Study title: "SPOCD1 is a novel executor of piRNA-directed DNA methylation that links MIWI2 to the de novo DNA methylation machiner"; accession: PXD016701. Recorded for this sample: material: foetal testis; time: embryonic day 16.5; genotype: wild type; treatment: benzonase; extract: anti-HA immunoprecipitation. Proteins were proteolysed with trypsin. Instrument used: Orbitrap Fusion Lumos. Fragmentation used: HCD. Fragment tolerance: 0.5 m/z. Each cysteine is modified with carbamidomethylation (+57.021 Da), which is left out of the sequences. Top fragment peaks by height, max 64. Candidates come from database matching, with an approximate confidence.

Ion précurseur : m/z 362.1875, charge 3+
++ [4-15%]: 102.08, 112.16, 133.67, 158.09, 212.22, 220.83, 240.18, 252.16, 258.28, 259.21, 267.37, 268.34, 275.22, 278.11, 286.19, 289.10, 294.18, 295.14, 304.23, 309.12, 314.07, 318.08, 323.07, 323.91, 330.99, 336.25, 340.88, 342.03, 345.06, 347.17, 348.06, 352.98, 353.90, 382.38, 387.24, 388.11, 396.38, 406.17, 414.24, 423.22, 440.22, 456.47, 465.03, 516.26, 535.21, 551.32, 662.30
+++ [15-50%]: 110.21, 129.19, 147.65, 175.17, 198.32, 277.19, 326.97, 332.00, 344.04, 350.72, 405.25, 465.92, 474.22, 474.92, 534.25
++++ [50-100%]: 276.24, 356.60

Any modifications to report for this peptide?
Negative.

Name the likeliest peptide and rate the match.
HREKEETR
Probability: 0.99

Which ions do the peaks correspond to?
356.60 = prec-H2O^3+; 276.24 = y_2; 110.21 = immonium H; 405.25 = y_3; 332.00 = y_5^2+; 534.25 = y_4; 474.22 = y_7^2+; 175.17 = y_1; 147.65 = b_2^2+; 340.88 = b_5^2+; 406.17 = y_3 isotope; 387.24 = y_3-H2O or y_6-H2O^2+; 294.18 = b_2; 396.38 = y_6^2+ or b_6-H2O^2+; 535.21 = y_4 isotope; 267.37 = b_4-H2O^2+ or y_4^2+; 158.09 = y_1-NH3; 423.22 = b_3; 551.32 = b_4; 258.28 = y_2-H2O

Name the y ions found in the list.
y1, y2, y3, y4, y5 and y7.

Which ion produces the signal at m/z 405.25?
The signal at m/z 405.25 corresponds to y_3, namely the last 3 residues (ETR), charge 1+.

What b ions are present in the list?
b2, b3, b4 and b5.